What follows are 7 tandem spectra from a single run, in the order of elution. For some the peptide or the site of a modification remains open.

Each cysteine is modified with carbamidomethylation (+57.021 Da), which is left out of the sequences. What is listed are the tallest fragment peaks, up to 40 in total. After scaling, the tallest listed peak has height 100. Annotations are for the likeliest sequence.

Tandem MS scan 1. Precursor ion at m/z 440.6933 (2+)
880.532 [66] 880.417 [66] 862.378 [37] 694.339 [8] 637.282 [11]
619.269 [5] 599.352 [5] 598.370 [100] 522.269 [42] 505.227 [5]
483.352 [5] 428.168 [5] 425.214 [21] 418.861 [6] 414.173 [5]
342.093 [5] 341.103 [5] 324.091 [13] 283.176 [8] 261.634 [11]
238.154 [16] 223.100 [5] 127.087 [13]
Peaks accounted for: 425.214 -> y3; 522.269 -> y4; 261.634 -> y4 2+; 637.282 -> y5; 341.103 -> b3-H2O; 342.093 -> b3-NH3
Top candidate: QDDPSYR
Confidence in the match: 70%
Other contenders: other, probability 30%
Observed mass: 879.372 Da

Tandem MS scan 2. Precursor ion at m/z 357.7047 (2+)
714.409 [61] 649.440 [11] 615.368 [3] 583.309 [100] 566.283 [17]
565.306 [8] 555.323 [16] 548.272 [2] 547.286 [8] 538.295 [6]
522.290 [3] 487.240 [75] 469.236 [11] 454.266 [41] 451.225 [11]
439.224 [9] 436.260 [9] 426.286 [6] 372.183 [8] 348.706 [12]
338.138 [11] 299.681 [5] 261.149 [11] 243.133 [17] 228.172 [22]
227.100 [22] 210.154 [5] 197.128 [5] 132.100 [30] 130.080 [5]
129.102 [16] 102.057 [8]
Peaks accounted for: -
Top candidate: unknown
Observed mass: 713.395 Da

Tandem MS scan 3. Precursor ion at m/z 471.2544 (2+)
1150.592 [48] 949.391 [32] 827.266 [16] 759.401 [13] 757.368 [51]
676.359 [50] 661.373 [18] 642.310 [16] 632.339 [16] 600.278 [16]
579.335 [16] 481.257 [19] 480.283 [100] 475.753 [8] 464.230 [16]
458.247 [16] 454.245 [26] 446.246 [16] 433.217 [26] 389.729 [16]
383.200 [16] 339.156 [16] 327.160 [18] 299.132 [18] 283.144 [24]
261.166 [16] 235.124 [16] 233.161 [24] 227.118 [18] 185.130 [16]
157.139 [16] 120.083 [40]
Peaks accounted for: -
Top candidate: unknown
Observed mass: 940.494 Da

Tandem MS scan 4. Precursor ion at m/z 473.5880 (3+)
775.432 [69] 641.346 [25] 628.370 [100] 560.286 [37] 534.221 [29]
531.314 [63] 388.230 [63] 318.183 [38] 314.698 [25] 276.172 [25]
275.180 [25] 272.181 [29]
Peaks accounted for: -
Top candidate: unidentified
Observed mass: 1417.742 Da

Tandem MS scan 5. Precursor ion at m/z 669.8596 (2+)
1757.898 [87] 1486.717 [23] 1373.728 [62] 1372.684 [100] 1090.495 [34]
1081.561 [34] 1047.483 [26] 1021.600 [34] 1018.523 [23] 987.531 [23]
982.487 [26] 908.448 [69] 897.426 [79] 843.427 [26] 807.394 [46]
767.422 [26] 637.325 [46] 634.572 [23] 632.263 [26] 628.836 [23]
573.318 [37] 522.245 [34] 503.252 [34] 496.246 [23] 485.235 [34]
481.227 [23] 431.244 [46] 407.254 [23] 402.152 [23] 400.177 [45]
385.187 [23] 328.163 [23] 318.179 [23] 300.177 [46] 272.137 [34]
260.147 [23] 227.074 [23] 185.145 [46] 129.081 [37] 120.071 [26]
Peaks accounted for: -
Top candidate: unknown
Observed mass: 1337.705 Da

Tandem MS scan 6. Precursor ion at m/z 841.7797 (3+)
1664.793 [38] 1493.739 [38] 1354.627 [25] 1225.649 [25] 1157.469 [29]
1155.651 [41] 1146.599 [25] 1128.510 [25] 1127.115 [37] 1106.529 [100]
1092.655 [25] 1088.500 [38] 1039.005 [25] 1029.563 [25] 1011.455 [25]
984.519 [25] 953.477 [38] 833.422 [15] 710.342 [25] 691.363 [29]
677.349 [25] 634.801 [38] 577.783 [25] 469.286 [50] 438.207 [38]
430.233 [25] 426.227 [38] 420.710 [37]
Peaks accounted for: -
Top candidate: no confident match
Observed mass: 2522.317 Da

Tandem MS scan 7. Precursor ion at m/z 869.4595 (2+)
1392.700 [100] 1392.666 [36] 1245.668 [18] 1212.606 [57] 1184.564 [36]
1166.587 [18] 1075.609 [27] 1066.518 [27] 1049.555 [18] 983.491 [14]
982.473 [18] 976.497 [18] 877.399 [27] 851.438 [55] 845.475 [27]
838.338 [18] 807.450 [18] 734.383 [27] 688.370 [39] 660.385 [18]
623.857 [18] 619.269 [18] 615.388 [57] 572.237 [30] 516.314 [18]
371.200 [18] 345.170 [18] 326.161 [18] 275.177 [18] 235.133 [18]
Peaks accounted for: 516.314 -> y4; 615.388 -> y5; 845.475 -> y7; 976.497 -> y8; 1245.668 -> y11
Top candidate: SLYEGLVMTEVQIQK
Confidence in the match: 85%
Other contenders: other, probability 15%
Elemental formula: C77H128N18O25S; Intensity explained: 16%; Protein: GrpE protein homolog 1, mitochondrial (Grpel1, Q99LP6); Species: Mus musculus; Observed mass: 1736.904 Da

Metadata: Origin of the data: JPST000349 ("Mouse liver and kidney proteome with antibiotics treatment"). Sample from Mus musculus. Experimental condition: material: liver. Protein cleavage by trypsin. The spectra were recorded on TripleTOF 5600.